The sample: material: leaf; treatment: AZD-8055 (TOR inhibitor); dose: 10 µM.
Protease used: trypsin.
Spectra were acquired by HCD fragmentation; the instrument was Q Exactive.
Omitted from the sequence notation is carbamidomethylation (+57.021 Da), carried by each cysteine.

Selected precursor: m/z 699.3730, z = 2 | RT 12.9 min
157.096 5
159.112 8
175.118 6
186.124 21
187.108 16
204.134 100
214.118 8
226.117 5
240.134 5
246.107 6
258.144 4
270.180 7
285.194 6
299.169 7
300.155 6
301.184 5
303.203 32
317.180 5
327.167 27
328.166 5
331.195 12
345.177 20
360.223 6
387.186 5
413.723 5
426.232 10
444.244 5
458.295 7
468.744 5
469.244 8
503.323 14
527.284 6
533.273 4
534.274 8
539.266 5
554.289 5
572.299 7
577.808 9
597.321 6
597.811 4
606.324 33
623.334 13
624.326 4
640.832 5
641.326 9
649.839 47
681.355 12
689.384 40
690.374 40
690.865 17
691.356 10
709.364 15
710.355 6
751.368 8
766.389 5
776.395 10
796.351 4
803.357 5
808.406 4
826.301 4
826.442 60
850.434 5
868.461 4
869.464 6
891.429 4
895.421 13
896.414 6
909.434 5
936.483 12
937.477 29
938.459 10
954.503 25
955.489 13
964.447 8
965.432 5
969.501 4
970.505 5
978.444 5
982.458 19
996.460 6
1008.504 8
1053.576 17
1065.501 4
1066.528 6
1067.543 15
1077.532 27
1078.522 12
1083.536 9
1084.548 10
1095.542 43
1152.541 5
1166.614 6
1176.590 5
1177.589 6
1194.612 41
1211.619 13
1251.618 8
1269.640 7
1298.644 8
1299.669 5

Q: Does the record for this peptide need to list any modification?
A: Modifications to report: none.

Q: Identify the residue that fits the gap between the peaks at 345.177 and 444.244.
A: Gap: 99.067 | Match: valine (V) | Residue mass: 99.068

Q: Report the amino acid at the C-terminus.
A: K, lysine.

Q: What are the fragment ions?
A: 204.134 = y2+, 303.203 = y3+, 503.323 = y5+, 689.384 = y7+, 826.442 = y8+, 413.723 = y8++, 954.503 = y9+, 1053.576 = y10+, 527.284 = y10++, 577.808 = y11++, 606.324 = y12++, 649.839 = y13++, 187.108 = b2+, 345.177 = b4+, 444.244 = b5+, 572.299 = b6+, 709.364 = b7+, 766.389 = b8+, 895.421 = b9+, 982.458 = b10+, 1095.542 = b11+, 1194.612 = b12+, 597.811 = b12++, 1251.618 = b13+, 186.124 = y2-H2O+, 285.194 = y3-H2O+, 936.483 = y9-H2O+, 937.477 = y9-NH3+, 468.744 = y9-H2O++, 469.244 = y9-NH3++, 597.321 = y12-H2O++, 640.832 = y13-H2O++, 641.326 = y13-NH3++, 226.117 = b3-H2O+, 327.167 = b4-H2O+, 426.232 = b5-H2O+, 554.289 = b6-H2O+, 691.356 = b7-H2O+, 964.447 = b10-H2O+, 965.432 = b10-NH3+, 1077.532 = b11-H2O+, 1078.522 = b11-NH3+, 539.266 = b11-H2O++, 1176.590 = b12-H2O+, 1177.589 = b12-NH3+, 159.112 = a2+, 317.180 = a4+, 1067.543 = a11+, 1166.614 = a12+, 690.374 = precursor-H2O++, 690.865 = precursor-NH3++, 157.096 = int(VG), 240.134 = int(GTV-H2O), 246.107 = int(SGT), 258.144 = int(GTV), 270.180 = int(LVG), 387.186 = int(GESL)

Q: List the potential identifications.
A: VSGTVQHGESLVGK [high, 99%]

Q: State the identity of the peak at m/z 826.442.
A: That peak, m/z 826.442, is y8+: the last 8 residues (HGESLVGK), charge 1+.